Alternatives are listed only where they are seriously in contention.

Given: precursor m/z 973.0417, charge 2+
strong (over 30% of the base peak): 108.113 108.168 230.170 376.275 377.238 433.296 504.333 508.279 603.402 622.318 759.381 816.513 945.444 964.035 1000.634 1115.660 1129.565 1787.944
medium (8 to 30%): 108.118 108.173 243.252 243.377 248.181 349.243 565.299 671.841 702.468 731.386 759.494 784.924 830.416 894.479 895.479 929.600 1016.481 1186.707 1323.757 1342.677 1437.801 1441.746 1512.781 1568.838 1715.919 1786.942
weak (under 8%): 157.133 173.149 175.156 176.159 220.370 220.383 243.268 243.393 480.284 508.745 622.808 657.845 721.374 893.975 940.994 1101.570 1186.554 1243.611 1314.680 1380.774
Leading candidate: [TMT6plex]-FMGGHADALGGVVAGK[TMT6plex]
Est. probability: 99%
Molecular formula: C81[13C]8H143N21[15N]2O23S; Mass error: +1.6 ppm; Intensity explained: 80%; Backbone bonds with an ion: 15 of 15; Protein match: Cystathionine gamma-synthase family protein (E8L03_07280, A0ABX6NDU8); Residues whose order the peaks leave open: none
Fragment annotation: y1 +K[TMT6plex] (376.275); y2 +G (433.296); y3 +A (504.333); y4 +V (603.402); y5 +V (702.468); y6 +G (759.494); y7 +G (816.513); y8 +L (929.600); y9 +A (1000.634); y10 +D (1115.660); y11 +A (1186.707); y12 +H (1323.757); y13 +G (1380.774); y14 +G (1437.801); y15 +M (1568.838); y15(2+) (784.924); b1 +[TMT6plex]-F (377.238); b2 +M (508.279); b3 +G (565.299); b4 +G (622.318); b5 +H (759.381); b6 +A (830.416); b7 +D (945.444); b8 +A (1016.481); b8(2+) (508.745); b9 +L (1129.565); b11 +GG (1243.611); b12 +V (1342.677); b12(2+) (671.841); b13 +V (1441.746); b13(2+) (721.374); b14 +A (1512.781); a1 (349.243); a2 (480.284); a5 (731.386); a9 (1101.570); a12 (1314.680); prec-18(2+) (964.035); cleaved tag (230.170)

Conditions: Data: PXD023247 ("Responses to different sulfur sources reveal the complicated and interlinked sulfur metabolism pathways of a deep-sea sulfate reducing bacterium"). Taxon: Oceanidesulfovibrio marinus. Sample conditions: run type: fraction series; strain: CS1; material: cells. For digestion, trypsin was used. Instrument and fragmentation method: Q Exactive Plus, HCD.